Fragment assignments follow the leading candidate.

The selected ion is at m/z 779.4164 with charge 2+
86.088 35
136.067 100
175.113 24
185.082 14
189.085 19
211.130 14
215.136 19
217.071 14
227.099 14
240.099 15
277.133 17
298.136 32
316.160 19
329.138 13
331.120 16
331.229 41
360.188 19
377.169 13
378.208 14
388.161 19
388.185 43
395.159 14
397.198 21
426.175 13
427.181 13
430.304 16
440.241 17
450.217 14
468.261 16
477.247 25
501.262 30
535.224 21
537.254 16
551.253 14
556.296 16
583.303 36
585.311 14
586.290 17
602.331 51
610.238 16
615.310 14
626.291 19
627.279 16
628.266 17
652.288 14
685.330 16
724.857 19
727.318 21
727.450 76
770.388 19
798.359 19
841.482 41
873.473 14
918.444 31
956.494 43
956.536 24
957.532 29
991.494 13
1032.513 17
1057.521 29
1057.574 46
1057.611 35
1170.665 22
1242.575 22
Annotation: 331.229: y3, 430.304: y4, 841.482: y8, 956.494: y9, 388.185: b3, 501.262: b4, 360.188: a3, 770.388: parent-H2O^2+
Putative peptide: [Gln->pyro-Glu]-QIYLTDNPEAVAIK
Assignment confidence: probable, 90%
Next best: n/a
Modified residues: cyclisation to pyroglutamate on the N-terminus; Chemical formula: C71H112N16O23; Calculated monoisotopic mass: 1556.8086 Da; Precursor error: +6.2 ppm; Intensity explained: 17%; Cleavages seen: 6 of 13; Protein: DCC-interacting protein 13-beta (APPL2, Q8NEU8); Location: 376-389

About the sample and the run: The sample material stems from Homo sapiens. Sample details: strain: TIG-120; material: dermal fibroblast cells. Peptides were produced with trypsin as the protease. The mass spectrometer was TripleTOF 5600.